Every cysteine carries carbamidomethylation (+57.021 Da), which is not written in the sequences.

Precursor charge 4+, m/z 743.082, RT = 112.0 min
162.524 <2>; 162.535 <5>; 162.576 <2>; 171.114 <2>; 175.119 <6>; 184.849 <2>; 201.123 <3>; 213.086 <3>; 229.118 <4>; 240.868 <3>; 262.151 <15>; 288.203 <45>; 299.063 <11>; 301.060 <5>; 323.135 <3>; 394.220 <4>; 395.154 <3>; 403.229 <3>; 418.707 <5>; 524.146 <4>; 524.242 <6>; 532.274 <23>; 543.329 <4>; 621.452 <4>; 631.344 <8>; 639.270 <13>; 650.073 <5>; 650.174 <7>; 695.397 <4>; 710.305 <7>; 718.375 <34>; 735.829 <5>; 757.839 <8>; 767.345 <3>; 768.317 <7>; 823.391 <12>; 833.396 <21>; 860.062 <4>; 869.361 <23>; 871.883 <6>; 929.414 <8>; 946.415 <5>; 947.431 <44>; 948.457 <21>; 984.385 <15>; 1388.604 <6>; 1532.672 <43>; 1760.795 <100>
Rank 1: KHGAYGKN(deam)DCEASLIDMMNDSVEDLR
Chance of being right: 0.85
Next best: none found
Modifications: deamidation on N8
Formula: C121H193N35O46S3
Calculated monoisotopic mass: 2968.3001 Da
Explained intensity: 67%
Bonds covered: 14 of 25
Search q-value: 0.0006
Precursor neutral mass: 2968.299 Da
Residues the ladder does not order: K1-A4, Y5-S13
Assigned peaks:
y1 175.119
internal SL 201.123
internal ID 229.118
y2 288.203
b4 394.220
y3 403.229
y4 532.274
y5 631.344
b13++ 710.305
y6 718.375
b14-H2O++ 757.839
y13-NH3++ 767.345
b15++ 823.391
y7 833.396
b16-H2O++ 871.883
y8-H2O 929.414
b17++ 946.415
y8 947.431
b14 1532.672
b16 1760.795

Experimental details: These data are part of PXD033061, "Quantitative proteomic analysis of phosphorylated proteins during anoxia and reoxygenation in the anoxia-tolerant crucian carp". Biological source: Carassius carassius. Protein digestion was performed with trypsin. The instrument was Q Exactive.